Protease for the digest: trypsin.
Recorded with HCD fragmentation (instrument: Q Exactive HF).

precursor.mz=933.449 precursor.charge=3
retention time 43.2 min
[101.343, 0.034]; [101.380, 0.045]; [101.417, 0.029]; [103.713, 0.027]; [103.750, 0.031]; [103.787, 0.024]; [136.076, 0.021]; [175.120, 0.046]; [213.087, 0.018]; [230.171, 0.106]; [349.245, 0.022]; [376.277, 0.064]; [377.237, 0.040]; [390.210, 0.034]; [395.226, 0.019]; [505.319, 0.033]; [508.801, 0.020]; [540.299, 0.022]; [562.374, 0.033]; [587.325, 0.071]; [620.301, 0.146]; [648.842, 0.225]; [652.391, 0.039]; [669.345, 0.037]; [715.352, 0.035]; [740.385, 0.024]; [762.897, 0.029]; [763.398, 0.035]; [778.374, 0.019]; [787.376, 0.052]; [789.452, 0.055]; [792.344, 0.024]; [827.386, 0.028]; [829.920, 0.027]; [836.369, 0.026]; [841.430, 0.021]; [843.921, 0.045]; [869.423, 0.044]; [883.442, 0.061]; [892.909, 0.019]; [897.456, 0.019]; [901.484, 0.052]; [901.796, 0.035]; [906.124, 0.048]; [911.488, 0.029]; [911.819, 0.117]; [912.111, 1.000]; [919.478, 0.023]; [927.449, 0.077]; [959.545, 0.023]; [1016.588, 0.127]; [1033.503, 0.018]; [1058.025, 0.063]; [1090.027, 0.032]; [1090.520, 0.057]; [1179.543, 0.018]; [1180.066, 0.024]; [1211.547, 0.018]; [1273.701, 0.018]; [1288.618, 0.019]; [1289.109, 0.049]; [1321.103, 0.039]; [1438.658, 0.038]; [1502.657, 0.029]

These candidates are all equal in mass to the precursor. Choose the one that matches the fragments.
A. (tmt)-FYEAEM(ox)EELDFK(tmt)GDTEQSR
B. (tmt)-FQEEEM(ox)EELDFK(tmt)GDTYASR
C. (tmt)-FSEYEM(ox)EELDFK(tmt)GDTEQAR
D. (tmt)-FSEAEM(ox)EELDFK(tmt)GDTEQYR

A, (tmt)-FYEAEM(ox)EELDFK(tmt)GDTEQSR. Matched b and y ions: 14 for A, 3 for B, 3 for C and 3 for D.

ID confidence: 0.99
Identified fragments:
m/z 136.076: imm Y
m/z 175.120: y1
m/z 230.171: intact tag
m/z 349.245: a1
m/z 377.237: b1
m/z 390.210: y3
m/z 540.299: b2
m/z 620.301: y5
m/z 648.842: y9^2
m/z 669.345: b3
m/z 740.385: b4
m/z 762.897: y11^2
m/z 763.398: y11^2 iso1
m/z 792.344: y7
m/z 841.430: a5
m/z 869.423: b5
m/z 912.111: prec-64^3
m/z 927.449: prec-18^3
m/z 1090.027: b14^2
m/z 1090.520: b14^2 iso1
m/z 1211.547: y18^2
m/z 1438.658: b10-64
m/z 1502.657: b10